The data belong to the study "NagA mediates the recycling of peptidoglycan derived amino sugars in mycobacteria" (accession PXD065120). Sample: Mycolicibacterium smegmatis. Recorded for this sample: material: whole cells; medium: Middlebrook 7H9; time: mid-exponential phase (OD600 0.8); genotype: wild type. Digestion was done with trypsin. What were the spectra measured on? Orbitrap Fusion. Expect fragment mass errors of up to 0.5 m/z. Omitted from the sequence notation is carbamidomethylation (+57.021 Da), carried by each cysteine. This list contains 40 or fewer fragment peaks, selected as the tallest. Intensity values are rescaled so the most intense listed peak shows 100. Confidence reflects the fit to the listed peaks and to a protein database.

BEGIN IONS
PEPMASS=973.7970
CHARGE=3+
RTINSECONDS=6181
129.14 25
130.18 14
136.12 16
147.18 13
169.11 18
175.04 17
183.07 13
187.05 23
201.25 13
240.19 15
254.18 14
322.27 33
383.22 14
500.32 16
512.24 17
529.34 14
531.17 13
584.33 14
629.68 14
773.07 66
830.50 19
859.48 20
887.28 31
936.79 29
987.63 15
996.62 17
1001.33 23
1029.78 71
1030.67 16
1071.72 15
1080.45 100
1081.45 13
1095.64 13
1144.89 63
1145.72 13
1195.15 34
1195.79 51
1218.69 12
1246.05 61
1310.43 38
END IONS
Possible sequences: {"KQDEVESMISAMAQLYVHGHDLDFR": "90%"}
Modifications: none | Chemical formula: C126H195N35O41S2 | Theoretical neutral mass: 2918.3691 Da | Matched intensity: 23% | Backbone bonds with an ion: 10 of 24 | Neutral mass: 2918.369 Da | Stretches of unproven order: K1-Q2, E4-I9, M12-Y16, G19-D23
Fragment matches:
175.04	y(1)
322.27	y(2)
859.48	y(7)
996.62	y(8)
1095.64	y(9)
887.28	y(15)++
129.14	b(2)++
187.05	b(3)++
531.17	b(9)++
1218.69	b(11)
240.19	b(2)-NH3
136.12	Imm-Y